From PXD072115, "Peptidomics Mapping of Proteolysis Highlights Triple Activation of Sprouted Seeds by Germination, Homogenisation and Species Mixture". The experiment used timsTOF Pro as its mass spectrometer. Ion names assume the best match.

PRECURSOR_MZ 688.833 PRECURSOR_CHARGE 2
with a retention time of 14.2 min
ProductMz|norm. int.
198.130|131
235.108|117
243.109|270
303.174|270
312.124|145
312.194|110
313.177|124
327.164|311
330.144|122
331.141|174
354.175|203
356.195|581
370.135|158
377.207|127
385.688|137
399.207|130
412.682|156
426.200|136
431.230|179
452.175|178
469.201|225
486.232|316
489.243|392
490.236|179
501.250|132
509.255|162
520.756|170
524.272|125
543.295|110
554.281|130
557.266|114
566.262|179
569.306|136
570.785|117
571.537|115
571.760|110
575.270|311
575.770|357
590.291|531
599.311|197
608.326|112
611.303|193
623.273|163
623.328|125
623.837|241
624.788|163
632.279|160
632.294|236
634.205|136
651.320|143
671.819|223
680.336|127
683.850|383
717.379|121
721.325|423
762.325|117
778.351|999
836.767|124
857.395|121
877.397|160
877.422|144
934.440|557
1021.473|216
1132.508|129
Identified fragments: 303.174 -> y3; 489.243 -> y5; 590.291 -> y6; 721.325 -> y7; 778.351 -> y8; 877.422 -> y9; 934.440 -> y10; 1021.473 -> y11; 575.270 -> y12^2; 632.294 -> y13^2; 356.195 -> b3; 599.311 -> b6; 1132.508 -> y12-NH3; 566.262 -> y12-H2O^2; 426.200 -> b4-NH3; 330.144 -> int. NQS; 575.770 -> y12^2 isotope
Possible identities:
1. INQSGVGMTGEAGR 99%
Mods: none
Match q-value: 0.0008
Taxon: Cicer arietinum
Neutral mass: 1375.651 Da
Cleavage: one end was not made by the enzyme